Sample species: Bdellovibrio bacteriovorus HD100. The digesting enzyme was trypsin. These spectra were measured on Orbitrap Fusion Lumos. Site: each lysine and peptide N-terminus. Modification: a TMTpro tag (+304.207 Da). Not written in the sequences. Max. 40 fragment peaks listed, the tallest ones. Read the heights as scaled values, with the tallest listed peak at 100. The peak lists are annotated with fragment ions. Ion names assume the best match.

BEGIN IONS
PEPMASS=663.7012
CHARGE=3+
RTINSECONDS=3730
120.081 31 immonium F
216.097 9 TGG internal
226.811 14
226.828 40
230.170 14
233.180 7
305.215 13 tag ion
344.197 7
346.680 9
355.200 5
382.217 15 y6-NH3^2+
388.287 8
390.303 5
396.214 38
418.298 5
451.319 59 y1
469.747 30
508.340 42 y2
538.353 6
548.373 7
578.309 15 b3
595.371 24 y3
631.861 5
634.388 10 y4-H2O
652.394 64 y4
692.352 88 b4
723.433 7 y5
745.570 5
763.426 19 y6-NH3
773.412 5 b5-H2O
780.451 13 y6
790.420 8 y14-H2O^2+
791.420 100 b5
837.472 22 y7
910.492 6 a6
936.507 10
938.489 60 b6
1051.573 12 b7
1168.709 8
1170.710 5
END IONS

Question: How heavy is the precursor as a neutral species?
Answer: Neutral mass = 3 × (m/z − 1.00728) = 1988.082 Da.

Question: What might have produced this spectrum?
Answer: SGENVFLTGGAGSGK (prob. 99%)